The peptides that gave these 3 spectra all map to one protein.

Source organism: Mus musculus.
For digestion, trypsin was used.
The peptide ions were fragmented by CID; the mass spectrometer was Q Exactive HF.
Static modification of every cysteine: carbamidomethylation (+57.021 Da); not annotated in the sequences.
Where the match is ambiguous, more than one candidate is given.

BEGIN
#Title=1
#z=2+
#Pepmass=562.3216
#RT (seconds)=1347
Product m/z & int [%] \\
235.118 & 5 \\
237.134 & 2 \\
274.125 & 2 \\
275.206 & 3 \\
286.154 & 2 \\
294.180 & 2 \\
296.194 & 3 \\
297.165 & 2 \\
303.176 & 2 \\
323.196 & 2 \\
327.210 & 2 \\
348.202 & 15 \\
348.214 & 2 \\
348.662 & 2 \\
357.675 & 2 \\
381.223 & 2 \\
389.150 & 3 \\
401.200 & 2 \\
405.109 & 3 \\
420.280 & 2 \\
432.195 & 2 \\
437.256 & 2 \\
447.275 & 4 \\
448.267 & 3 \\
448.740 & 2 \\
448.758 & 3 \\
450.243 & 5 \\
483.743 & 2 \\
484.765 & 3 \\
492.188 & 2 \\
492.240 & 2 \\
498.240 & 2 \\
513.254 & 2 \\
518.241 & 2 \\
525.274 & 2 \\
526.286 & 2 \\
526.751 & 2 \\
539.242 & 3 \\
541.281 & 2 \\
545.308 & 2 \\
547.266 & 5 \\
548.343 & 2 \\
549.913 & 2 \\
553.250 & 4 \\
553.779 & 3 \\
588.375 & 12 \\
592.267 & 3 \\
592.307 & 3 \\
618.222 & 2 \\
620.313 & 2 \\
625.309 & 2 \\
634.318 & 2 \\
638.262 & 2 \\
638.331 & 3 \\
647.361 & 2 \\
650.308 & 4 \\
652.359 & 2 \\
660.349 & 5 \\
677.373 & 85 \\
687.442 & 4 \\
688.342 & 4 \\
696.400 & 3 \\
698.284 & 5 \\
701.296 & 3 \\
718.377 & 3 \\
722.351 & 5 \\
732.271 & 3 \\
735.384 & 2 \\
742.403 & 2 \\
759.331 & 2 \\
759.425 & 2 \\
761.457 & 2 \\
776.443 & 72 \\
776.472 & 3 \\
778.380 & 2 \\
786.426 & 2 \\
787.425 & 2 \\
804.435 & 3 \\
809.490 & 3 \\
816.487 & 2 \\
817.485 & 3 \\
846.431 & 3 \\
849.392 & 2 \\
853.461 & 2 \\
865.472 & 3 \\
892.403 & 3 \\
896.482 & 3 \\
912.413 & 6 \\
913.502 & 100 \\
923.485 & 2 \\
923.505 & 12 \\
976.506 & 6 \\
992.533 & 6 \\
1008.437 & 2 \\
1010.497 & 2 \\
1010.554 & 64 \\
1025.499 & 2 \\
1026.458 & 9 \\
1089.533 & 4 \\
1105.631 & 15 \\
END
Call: LPHVLNFQR, 99%
Assignments:
mz,ion
303.176,y2
450.243,y3
677.373,y5
776.443,y6
913.502,y7
1010.554,y8
348.202,b3
447.275,b4
286.154,y2-17
547.266,y4-17
660.349,y5-17
759.425,y6-17
896.482,y7-17
448.740,y7-17(2+)
804.435,b7-17
235.118,internal PH
237.134,internal HV

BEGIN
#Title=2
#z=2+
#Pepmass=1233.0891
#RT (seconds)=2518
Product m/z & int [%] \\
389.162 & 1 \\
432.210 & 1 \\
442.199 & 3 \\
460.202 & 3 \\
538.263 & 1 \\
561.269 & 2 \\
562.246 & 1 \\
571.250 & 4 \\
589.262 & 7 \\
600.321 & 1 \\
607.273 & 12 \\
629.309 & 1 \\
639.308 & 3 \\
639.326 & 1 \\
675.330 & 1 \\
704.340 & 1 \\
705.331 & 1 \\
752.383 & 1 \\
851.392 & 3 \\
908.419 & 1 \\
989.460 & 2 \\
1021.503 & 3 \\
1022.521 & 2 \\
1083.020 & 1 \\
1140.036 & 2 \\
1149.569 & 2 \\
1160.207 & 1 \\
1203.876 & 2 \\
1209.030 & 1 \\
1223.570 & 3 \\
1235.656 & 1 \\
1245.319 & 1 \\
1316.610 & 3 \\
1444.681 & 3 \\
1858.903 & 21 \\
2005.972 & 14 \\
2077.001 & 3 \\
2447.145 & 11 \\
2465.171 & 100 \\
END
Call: SVDSAFPFGLQGNTEYLTEFSR, 99%
Assignments:
mz,ion
538.263,y4
639.308,y5
752.383,y6
1316.610,y11
1444.681,y12
1858.903,y16
2005.972,y17
2077.001,y18
1140.036,y20(2+)
389.162,b4
460.202,b5
607.273,b6
851.392,b8
908.419,b9
1021.503,b10
1149.569,b11
442.199,b5-18
589.262,b6-18
432.210,a5
2465.171,p

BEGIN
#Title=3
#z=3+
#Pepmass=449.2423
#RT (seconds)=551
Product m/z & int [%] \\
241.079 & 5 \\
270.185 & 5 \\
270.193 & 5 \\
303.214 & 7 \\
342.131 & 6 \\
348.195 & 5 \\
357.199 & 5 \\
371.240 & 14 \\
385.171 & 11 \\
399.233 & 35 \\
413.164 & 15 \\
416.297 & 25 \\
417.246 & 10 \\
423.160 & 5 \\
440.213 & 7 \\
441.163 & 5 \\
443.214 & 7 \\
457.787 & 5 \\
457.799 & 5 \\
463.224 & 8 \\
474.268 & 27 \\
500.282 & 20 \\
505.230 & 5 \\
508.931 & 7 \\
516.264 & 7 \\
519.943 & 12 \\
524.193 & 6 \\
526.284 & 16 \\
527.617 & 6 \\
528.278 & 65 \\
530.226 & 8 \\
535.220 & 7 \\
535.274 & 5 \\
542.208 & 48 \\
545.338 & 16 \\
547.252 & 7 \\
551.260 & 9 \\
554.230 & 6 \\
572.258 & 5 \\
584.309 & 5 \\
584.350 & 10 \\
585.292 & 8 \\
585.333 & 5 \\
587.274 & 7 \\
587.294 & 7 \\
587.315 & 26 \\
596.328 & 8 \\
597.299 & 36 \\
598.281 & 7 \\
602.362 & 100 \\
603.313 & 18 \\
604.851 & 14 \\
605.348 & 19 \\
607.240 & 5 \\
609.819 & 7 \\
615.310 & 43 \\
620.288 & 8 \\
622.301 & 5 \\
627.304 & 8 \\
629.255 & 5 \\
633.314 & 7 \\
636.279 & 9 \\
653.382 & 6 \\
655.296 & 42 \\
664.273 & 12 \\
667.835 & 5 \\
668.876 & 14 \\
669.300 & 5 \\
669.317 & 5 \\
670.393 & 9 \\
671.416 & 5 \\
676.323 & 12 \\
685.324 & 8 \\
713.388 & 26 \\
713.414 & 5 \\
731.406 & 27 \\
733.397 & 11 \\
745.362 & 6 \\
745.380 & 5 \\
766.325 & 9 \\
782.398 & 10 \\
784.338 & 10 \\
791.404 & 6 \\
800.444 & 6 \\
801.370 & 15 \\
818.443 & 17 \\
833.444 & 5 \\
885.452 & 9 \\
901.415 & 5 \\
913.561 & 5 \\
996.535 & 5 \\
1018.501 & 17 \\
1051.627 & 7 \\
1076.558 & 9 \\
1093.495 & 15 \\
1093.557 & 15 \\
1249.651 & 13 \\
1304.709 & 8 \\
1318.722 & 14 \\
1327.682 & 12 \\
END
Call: RLEESEGELRK, 99%
Assignments:
mz,ion
303.214,y2
416.297,y3
545.338,y4
602.362,y5
731.406,y6
818.443,y7
270.193,b2
399.233,b3
528.278,b4
615.310,b5
801.370,b7
584.350,y5-18
585.333,y5-17
713.388,y6-18
357.199,y6-18(2+)
597.299,b5-18
598.281,b5-17
371.240,a3
500.282,a4
587.315,a5

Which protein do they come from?
Cingulin-like protein 1 (Cgnl1, Q6AW69).

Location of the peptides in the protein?
LPHVLNFQR (140-148), SVDSAFPFGLQGNTEYLTEFSR (389-410), RLEESEGELRK (667-677).

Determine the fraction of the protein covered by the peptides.
3% of the protein: 42 of 1297 residues.